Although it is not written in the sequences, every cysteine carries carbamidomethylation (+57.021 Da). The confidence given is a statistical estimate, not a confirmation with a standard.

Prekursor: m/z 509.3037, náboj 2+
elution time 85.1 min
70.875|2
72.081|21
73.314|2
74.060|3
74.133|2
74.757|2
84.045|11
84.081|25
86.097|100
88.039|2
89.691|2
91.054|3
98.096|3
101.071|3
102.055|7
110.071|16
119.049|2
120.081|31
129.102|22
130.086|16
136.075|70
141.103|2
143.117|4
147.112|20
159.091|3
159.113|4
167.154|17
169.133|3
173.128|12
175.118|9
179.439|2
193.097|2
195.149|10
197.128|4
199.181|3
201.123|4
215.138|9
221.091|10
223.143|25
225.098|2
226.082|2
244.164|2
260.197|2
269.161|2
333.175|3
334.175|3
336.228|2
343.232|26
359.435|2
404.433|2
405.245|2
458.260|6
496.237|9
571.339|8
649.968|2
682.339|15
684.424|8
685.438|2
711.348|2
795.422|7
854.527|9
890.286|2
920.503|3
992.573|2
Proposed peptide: YGILIDPVK
Certainty: confident, 99%
Could also be: n/a
Calculated monoisotopic mass: 1016.5906 Da
Matched intensity: 58%
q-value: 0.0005
Protein match: O-acyltransferase (MEDL_22412, A0A8S3RTR6)
Location: 156-164
Order taken from the database: P7-V8
Assigned peaks: y1 (147.112); y3 (343.232); y4 (458.260); y5 (571.339); y6 (684.424); y8 (854.527); b2 (221.091); b3 (334.175); y1-H2O (129.102); y1-NH3 (130.086); a2 (193.097); internal PV-CO (169.133); internal PV (197.128); immonium V (72.081); immonium K-NH3 (84.081); immonium L/I (86.097); immonium D (88.039); immonium Y (136.075)

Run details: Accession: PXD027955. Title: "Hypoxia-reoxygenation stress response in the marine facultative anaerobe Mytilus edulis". Sample organism: Mytilus edulis. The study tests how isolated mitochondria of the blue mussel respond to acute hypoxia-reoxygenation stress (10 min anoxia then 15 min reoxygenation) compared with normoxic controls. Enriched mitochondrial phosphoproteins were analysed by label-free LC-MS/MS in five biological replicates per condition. Sample details: material: digestive gland mitochondria; extract: phosphoprotein enrichment; treatment: normoxic control. Protein cleavage by trypsin. Note that the instrument was Q Exactive.